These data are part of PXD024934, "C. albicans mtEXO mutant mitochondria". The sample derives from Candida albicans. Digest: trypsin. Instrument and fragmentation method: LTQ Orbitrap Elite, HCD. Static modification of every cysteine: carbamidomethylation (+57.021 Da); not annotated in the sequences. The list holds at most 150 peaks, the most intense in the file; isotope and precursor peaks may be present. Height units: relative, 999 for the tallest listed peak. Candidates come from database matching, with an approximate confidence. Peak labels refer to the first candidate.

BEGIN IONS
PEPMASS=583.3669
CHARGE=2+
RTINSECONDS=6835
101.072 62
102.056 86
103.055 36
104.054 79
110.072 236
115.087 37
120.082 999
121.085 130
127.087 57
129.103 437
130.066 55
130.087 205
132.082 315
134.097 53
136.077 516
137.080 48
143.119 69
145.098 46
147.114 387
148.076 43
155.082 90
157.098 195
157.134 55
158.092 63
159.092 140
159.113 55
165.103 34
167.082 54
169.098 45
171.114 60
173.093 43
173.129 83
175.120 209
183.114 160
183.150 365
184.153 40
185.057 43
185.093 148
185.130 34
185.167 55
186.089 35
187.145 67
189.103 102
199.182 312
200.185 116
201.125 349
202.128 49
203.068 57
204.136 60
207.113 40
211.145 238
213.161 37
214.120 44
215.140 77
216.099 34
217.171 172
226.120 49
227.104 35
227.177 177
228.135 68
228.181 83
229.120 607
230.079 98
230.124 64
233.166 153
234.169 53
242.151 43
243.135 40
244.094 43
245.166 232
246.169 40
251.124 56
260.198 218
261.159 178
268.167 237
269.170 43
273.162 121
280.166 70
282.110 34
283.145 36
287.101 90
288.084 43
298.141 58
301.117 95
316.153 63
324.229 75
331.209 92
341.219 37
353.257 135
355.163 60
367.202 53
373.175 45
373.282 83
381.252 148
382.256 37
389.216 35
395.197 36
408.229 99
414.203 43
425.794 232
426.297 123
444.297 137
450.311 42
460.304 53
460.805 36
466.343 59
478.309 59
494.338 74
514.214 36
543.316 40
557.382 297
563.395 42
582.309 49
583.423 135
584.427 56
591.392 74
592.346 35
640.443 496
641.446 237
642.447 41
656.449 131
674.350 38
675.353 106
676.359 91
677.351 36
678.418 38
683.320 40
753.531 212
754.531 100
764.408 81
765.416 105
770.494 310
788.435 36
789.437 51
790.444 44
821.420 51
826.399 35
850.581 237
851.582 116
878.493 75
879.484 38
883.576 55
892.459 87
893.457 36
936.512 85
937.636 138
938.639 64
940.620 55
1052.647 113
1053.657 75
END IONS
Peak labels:
147.114 y1+ +K
260.198 y2+ +L
373.282 y3+ +I
640.443 y6+ +GPL
753.531 y7+ +I
850.581 y8+ +P
425.794 y8++
1052.647 y10+ +DS
229.120 b2+ +ID
316.153 b3+ +S
129.103 y1-H2O+
130.087 y1-NH3+
460.304 y9-H2O++
298.141 b3-H2O+
395.197 b4-H2O+
201.125 a2+
268.167 internal PIG
324.229 internal PLI
381.252 internal IGPL
478.309 internal PIGPL
591.392 internal PIGPLI
202.128 a2+ iso1
230.124 b2+ iso1
269.170 internal PIG iso1
382.256 internal IGPL iso1
426.297 y8++ iso1
460.805 y9-H2O++ iso1
641.446 y6+ iso1
642.447 y6+ iso2
754.531 y7+ iso1
851.582 y8+ iso1
1053.657 y10+ iso1
Match: IDSPIGPLILK
Match confidence: almost certain
Next best: nothing close
Modifications: none
Elemental formula: C55H96N12O15
Share of listed intensity explained: 32%
Protein: 1-phosphatidylinositol 4-kinase (STT4, A0A1D8PTE0)
Position in protein: 576-586
Protein's organism: Candida albicans
Stretches of unproven order: G6-L8